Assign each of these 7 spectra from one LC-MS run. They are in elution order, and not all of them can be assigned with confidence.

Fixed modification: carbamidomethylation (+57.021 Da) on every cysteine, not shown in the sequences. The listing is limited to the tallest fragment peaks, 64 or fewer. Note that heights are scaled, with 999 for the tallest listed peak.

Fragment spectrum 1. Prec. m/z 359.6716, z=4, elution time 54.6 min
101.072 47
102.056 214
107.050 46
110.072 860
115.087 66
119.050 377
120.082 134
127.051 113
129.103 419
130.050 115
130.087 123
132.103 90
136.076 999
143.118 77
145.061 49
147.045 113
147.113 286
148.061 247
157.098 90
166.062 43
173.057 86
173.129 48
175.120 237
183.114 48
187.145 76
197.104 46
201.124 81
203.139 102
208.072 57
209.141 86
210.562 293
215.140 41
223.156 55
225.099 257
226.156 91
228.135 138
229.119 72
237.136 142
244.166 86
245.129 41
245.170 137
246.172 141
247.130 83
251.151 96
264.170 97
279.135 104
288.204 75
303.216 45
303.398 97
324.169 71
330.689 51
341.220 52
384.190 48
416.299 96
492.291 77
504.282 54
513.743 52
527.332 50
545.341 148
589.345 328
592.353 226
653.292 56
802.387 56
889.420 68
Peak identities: 102.06: imm. E; 110.07: imm. H; 130.05: y1-H2O; 136.08: imm. Y; 148.06: y1; 229.12: y2-H2O; 247.13: y2; 324.17: int SHV; 384.19: y3; 802.39: y7-H2O
Suggested sequence: YSHVEEAHVHVE
Posterior probability: 0.35
Competing matches: something unlisted 0.65
Measured neutral mass: 1434.657 Da

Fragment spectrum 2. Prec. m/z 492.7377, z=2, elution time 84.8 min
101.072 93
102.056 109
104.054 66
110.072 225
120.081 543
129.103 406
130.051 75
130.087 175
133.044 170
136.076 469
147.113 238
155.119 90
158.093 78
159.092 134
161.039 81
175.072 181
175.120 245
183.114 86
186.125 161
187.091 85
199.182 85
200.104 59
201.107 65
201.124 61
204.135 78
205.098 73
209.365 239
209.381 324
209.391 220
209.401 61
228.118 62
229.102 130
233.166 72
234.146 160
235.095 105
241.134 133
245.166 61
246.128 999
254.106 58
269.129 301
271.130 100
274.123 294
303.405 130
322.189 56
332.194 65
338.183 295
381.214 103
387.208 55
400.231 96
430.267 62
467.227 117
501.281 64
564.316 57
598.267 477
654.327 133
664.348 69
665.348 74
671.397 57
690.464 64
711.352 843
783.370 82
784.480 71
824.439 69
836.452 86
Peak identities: 102.06: imm. E; 104.05: imm. M; 133.04: a1; 136.08: imm. Y; 158.09: y1-NH3; 175.12: y1; 246.13: a2; 274.12: b2; 338.18: y2; 387.21: b3; 467.23: y3; 598.27: y4; 711.35: y5; 824.44: y6
Suggested sequence: CLIMEYR
Posterior probability: 0.99
Error: +4.0 ppm
Matched intensity: 41%
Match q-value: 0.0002
Measured neutral mass: 983.461 Da

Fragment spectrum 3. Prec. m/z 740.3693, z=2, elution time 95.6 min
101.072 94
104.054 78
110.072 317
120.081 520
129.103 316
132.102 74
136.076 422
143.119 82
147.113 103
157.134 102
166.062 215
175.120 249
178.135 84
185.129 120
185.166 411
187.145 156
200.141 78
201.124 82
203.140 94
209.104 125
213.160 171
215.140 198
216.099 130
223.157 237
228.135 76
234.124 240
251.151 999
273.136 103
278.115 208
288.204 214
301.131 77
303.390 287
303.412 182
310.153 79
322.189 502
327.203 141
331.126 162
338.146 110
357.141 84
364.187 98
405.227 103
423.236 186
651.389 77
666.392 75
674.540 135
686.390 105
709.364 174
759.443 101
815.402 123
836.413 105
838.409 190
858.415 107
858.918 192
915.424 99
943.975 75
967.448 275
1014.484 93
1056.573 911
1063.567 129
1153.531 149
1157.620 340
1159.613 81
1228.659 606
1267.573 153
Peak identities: 136.08: imm. Y; 185.17: a2; 201.12: y2-H2O; 213.16: b2; 327.20: b3; 709.36: y6; 838.41: y7; 967.45: y8; 1153.53: y9; 1267.57: y10
Suggested sequence: LVNWEEGNYRVT
Posterior probability: 0.90
Error: +5.8 ppm
Matched intensity: 17%
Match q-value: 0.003
Measured neutral mass: 1478.724 Da

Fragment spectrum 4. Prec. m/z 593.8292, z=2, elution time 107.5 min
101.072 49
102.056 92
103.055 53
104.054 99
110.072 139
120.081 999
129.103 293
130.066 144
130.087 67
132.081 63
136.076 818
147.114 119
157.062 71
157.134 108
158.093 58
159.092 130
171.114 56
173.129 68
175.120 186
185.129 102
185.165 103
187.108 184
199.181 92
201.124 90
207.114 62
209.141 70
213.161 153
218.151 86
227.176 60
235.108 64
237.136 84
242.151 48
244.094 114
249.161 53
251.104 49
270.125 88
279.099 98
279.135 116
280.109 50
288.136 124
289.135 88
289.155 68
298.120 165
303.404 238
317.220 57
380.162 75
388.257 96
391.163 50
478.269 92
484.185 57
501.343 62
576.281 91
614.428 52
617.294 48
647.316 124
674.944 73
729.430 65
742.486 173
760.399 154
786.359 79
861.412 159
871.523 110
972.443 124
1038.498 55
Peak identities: 102.06: a1; 129.10: y1-H2O; 130.09: y1-NH3; 147.11: y1; 159.09: imm. W; 201.12: y2-NH3; 218.15: y2; 288.14: a2; 298.12: b2-H2O; 317.22: y3; 388.26: y4; 484.19: b4-H2O; 501.34: y5; 614.43: y6; 742.49: y8; 871.52: y9
Suggested sequence: EWEGALIAVAK
Posterior probability: 0.99
Error: +3.8 ppm
Matched intensity: 23%
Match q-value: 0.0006
Measured neutral mass: 1185.644 Da

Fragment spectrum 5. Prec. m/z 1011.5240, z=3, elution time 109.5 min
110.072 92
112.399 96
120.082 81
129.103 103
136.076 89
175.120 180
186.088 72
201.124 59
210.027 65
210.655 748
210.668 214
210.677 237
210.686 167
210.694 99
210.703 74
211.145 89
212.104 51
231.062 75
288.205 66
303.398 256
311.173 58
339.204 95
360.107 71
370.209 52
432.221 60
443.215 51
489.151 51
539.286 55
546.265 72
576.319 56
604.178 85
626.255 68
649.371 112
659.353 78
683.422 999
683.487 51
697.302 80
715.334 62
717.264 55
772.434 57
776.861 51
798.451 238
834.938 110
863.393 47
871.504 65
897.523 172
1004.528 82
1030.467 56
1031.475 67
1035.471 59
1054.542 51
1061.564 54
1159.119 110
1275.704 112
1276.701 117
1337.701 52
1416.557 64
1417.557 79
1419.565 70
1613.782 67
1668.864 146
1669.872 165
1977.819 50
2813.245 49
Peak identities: 175.12: y1; 186.09: b2; 546.27: y6; 626.26: b7-NH3; 659.35: y7; 772.43: y8; 834.94: y16^2+; 871.50: y9; 1159.12: y22^2+; 1668.86: y16; 1669.87: y16 13C
Suggested sequence: NANNTGAAPVNPLQPANEEEKVILAGGADR isolated at M+2
Posterior probability: 0.85
Competing matches: something unlisted 0.15
Matched intensity: 15%
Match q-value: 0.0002
Measured neutral mass: 3031.550 Da (M+2 peak)

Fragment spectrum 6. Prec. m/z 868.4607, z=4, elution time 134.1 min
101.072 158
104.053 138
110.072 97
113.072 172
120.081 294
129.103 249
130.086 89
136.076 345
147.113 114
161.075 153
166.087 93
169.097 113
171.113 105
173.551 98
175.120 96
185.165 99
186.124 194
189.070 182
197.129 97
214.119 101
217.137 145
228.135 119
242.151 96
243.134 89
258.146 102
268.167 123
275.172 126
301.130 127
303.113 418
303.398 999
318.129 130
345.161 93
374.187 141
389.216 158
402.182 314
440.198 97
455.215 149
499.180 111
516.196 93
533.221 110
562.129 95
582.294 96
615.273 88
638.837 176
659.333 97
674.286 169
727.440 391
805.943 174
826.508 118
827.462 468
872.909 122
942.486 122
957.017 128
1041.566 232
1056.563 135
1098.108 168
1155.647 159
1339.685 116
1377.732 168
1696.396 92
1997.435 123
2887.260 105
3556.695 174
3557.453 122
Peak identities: 101.07: imm. Q; 104.05: imm. M; 120.08: imm. F; 129.10: y1-H2O; 130.09: y1-NH3; 147.11: y1; 161.08: a2; 186.12: y2-H2O; 189.07: b2; 228.14: int GLG; 258.15: y3-NH3; 268.17: int LGP; 275.17: y3; 303.11: b3; 345.16: int MNV; 374.19: a4; 389.22: y4; 402.18: b4; 516.20: b5-NH3; 533.22: b5; 805.94: y15^2+; 827.46: y8; 942.49: y9; 1041.57: y10; 1098.11: y21^2+
Suggested sequence: GMNVMLQSENGILGLGPFPTKDKVDPDLINAGK isolated at M+2
Posterior probability: 0.80
Competing matches: GMNVMLQSEN[+0.9840]GILGLGPFPTKDKVDPDLINAGK isolated at M+1 0.10
Deamidation and a 13C precursor both add about 1 Da.
Measured neutral mass: 3469.814 Da (M+2 peak)

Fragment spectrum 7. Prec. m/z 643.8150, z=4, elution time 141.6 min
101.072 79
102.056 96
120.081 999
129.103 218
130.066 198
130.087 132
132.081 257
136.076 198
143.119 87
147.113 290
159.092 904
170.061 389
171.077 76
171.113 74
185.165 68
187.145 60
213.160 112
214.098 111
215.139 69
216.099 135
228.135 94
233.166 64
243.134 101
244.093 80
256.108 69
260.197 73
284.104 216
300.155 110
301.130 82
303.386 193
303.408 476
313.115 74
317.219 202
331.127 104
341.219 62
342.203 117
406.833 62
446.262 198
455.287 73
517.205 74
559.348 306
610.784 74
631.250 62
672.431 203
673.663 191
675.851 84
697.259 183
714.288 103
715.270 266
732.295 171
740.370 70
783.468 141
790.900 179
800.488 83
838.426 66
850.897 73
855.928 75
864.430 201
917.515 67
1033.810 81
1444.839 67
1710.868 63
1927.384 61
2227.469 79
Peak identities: 101.07: imm. Q; 102.06: imm. E; 120.08: imm. F; 129.10: y1-H2O; 130.09: y1-NH3; 143.12: int VA-CO; 147.11: y1; 159.09: imm. W; 171.11: int VA; 187.15: int TL-CO; 215.14: int TL; 216.10: int NT; 228.14: int VQ; 243.13: int LE; 260.20: y2; 284.10: b2-NH3; 300.16: int EVA; 301.13: b2; 313.12: int NTD-H2O; 317.22: y3; 331.13: int NTD; 446.26: y4; 517.21: b4; 559.35: y5; 631.25: b5; 672.43: y6; 675.85: y12^2+; 714.29: b6-H2O; 715.27: b6-NH3; 732.30: b6; 740.37: y13^2+; 783.47: y7-NH3; 790.90: y14^2+; 800.49: y7; 864.43: y15^2+
Suggested sequence: WNTDNTLFTEVAVQDQLLEGLK and a calcium ion in place of two protons (+37.947 Da), position not fixed by the fragments
Posterior probability: 0.90
Measured neutral mass: 2571.231 Da

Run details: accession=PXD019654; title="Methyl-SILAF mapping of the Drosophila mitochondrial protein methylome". The sample was obtained from Drosophila melanogaster. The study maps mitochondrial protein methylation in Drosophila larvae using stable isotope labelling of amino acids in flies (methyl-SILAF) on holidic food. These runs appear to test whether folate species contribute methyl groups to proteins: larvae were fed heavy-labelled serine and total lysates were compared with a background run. Digestion enzyme: trypsin. MS/MS fragmentation: HCD.